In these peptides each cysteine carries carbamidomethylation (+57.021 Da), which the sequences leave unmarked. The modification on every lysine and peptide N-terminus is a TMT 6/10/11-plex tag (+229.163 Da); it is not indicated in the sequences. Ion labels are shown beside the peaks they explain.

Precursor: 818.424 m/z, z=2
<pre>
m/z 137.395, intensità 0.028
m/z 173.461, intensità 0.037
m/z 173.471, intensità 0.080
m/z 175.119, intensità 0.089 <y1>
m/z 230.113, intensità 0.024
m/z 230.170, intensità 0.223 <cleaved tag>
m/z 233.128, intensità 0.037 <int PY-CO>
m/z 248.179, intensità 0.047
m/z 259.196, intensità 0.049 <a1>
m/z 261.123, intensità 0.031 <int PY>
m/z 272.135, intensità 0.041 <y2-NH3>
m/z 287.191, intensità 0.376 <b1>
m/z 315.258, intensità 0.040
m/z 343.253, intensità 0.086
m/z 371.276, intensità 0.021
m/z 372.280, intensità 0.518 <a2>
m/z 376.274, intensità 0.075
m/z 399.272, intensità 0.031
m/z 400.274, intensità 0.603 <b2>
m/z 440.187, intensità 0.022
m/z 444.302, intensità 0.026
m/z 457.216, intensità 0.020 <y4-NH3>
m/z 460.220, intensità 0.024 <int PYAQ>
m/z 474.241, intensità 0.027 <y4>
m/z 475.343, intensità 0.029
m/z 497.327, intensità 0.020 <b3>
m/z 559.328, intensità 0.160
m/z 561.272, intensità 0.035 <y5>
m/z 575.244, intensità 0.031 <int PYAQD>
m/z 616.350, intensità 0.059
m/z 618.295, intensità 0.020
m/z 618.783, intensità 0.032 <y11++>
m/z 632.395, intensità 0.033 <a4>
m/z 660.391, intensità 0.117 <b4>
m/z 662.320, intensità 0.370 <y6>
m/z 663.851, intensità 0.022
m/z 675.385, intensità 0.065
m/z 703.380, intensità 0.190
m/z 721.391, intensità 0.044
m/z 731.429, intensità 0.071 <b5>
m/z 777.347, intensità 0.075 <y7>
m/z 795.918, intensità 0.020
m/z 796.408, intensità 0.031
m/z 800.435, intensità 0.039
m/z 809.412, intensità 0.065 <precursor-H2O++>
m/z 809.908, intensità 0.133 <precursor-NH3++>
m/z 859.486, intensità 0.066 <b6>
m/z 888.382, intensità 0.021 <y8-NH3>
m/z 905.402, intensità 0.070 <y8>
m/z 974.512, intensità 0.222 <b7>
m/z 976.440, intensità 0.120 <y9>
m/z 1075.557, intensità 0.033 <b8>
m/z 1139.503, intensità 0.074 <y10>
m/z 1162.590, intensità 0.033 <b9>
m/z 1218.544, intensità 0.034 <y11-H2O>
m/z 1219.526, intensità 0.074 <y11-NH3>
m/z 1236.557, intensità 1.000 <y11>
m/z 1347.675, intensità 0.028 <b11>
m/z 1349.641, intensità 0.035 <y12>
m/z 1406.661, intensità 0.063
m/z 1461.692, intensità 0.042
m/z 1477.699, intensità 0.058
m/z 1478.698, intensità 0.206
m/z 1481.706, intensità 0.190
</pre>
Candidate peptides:
1. GIPYAQDTSGQNR: 0.90
Mods: only the fixed ones | Chemical formula: C66[13C]4H111N20[15N]O24 | Theoretical neutral mass: 1634.8215 Da | Bonds covered: 11 of 12 | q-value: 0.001 | Species: Chaetomium thermophilum

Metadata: Organism of origin: Thermochaetoides thermophila. Conditions of this sample: strain: CGMCC 3.17990; material: mycelium; medium: CCM medium; time: 3 days growth; temperature: 30, 50 and 55 °C mixed in one TMT set; fraction: 3. Cleavage enzyme: trypsin. Which instrument and fragmentation? Q Exactive Plus and HCD.